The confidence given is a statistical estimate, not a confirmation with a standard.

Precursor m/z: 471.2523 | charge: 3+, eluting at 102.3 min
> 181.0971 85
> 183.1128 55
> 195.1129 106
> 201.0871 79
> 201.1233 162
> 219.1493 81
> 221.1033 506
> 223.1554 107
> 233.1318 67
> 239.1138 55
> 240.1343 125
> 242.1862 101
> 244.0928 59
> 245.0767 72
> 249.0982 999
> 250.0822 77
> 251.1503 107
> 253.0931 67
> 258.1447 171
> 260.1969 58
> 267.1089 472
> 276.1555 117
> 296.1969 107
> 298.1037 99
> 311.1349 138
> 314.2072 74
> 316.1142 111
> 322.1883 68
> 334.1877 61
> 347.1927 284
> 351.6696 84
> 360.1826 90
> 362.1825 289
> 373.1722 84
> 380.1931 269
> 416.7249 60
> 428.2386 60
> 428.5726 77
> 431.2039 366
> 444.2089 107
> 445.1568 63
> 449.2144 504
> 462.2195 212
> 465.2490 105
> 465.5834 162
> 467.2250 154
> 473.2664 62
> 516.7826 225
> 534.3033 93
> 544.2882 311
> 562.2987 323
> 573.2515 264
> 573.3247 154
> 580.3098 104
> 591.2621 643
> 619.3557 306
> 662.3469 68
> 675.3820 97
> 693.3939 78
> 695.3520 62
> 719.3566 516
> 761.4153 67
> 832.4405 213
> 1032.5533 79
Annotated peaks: 276.1555 y2+, 347.1927 y3+, 462.2195 y4+, 591.2621 y5+, 719.3566 y6+, 360.1826 y6++, 832.4405 y7+, 416.7249 y7++, 473.2664 y8++, 1032.5533 y9+, 516.7826 y9++, 573.3247 y10++, 428.2386 y11+++, 267.1089 b2+, 380.1931 b3+, 467.2250 b4+, 580.3098 b5+, 693.3939 b6+, 258.1447 y2-H2O+, 444.2089 y4-H2O+, 573.2515 y5-H2O+, 351.6696 y6-NH3++, 249.0982 b2-H2O+, 362.1825 b3-H2O+, 449.2144 b4-H2O+, 562.2987 b5-H2O+, 675.3820 b6-H2O+, 239.1138 a2+, 465.2490 p-H2O+++, 183.1128 internal-LS-H2O, 201.0871 internal-AE, 201.1233 internal-LS, 223.1554 internal-HL-CO, 242.1862 internal-LK, 245.0767 internal-ED, 251.1503 internal-HL, 296.1969 internal-LSL-H2O, 298.1037 internal-EDA-H2O, 314.2072 internal-LSL, 316.1142 internal-EDA, 373.1722 internal-KED, 445.1568 internal-EDAE, 428.5726 y11+++ 13C, 465.5834 p-H2O+++ 13C
Rank 1: EHLSLLKEDAEK 0.99
Molecular formula: C61H102N16O22 | Calculated monoisotopic mass: 1410.7355 Da | Backbone bonds with an ion: 10 of 11 | From protein: Adenylylsulfate reductase, alpha subunit (apsA, Q8KE27) | Residues: 565-576 | Species: Chlorobaculum tepidum | Peptide ends: one end was not made by the enzyme

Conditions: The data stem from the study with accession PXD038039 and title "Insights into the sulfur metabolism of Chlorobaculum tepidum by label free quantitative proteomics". The material is from Chlorobaculum tepidum TLS. Experimental condition: material: whole cell lysate; time: 20 hours post incubation. Proteins were digested with trypsin. Dissociation method: HCD.